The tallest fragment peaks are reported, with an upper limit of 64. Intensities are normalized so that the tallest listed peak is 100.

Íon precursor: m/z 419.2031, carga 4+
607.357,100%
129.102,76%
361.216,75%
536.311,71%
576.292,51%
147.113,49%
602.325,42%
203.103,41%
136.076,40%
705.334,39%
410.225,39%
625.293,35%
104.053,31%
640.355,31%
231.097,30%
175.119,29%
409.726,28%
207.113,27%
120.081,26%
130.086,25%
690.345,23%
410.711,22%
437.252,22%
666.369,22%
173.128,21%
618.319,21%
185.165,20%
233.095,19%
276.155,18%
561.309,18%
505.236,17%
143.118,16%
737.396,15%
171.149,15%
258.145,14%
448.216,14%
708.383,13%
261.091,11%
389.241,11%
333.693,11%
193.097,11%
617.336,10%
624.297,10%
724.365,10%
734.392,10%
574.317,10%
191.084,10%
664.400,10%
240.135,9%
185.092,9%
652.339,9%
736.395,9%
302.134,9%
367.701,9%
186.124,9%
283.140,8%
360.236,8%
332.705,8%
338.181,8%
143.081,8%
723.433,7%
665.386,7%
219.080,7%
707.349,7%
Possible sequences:
- KMHEGPEMPNYGKR 0.60
Annotated peaks: 175.12 y1 | 360.24 y3 | 734.39 y6 | 367.70 y6^2+ | 104.05 immonium M | 136.08 immonium Y
Likely also present: DGKFLEK/2 at m/z 418.73, with 147.11 y1 | 276.16 y2 | 389.24 y3 | 448.22 b4 | 536.31 y4 | 664.40 y5 | 690.35 b6

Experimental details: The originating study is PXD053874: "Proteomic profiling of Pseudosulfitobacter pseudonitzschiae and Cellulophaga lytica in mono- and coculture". The study's record names Cellulophaga lytica and Pseudosulfitobacter pseudonitzschiae. Recorded for this sample: material: cells from agar colonies; medium: RMAR agar (1.2% agar). The proteins underwent trypsin digestion. Recorded with HCD fragmentation (instrument: Orbitrap Exploris 480).